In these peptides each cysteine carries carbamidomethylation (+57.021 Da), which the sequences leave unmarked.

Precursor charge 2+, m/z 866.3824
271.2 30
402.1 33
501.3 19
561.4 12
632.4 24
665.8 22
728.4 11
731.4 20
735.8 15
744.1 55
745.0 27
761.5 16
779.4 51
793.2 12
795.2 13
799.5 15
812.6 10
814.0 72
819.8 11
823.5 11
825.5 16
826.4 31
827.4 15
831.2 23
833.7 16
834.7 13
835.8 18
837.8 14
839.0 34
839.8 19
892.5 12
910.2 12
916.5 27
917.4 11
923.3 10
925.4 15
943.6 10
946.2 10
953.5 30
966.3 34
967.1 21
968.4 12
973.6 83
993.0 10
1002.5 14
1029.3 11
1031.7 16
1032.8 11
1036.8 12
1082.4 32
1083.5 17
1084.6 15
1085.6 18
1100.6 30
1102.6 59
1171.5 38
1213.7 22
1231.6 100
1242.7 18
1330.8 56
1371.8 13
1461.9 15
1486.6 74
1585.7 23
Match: (fo)-GNAMVEEGHFAAEDVK
Match probability: 85%
Alternatives: something else (confidence 15%)
Modified residues: formylation on the N-terminus; Formula: C73H110N20O27S; Theoretical neutral mass: 1730.7570 Da; Precursor mass error: -3.9 ppm
Peak labels:
271.2 30 b3
402.1 33 b4
501.3 19 b5
561.4 12 y5
632.4 24 y6
665.8 22 y12²⁺
728.4 11 unknown
731.4 20 a7 or y13²⁺
735.8 15 unknown
744.1 55 b14²⁺
745.0 27 unknown
761.5 16 y7-H2O
779.4 51 y7
793.2 12 unknown
795.2 13 unknown
799.5 15 unknown
812.6 10 unknown
814.0 72 unknown
819.8 11 unknown
823.5 11 unknown
825.5 16 unknown
826.4 31 unknown
827.4 15 unknown
831.2 23 unknown
833.7 16 unknown
834.7 13 unknown
835.8 18 unknown
837.8 14 unknown
839.0 34 unknown
839.8 19 unknown
892.5 12 unknown
910.2 12 unknown
916.5 27 y8
917.4 11 y8 isotope
923.3 10 unknown
925.4 15 a9
943.6 10 unknown
946.2 10 unknown
953.5 30 b9
966.3 34 unknown
967.1 21 unknown
968.4 12 unknown
973.6 83 y9
993.0 10 unknown
1002.5 14 unknown
1029.3 11 unknown
1031.7 16 unknown
1032.8 11 unknown
1036.8 12 unknown
1082.4 32 unknown
1083.5 17 unknown
1084.6 15 unknown
1085.6 18 unknown
1100.6 30 b10
1102.6 59 y10
1171.5 38 b11
1213.7 22 unknown
1231.6 100 y11
1242.7 18 b12
1330.8 56 y12
1371.8 13 b13
1461.9 15 y13
1486.6 74 b14
1585.7 23 b15

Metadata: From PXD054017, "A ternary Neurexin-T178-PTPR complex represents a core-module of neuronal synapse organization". Species in the dataset: Mus musculus and Rattus norvegicus. Sample details: material: brain membrane fraction; treatment: affinity purification with anti-NRX1A; method: Orbitrap Elite, CID top10. Proteins were subjected to digestion with trypsin. Precursor fragmentation: CID. Fragment masses are of low resolution, good to about 0.5 m/z.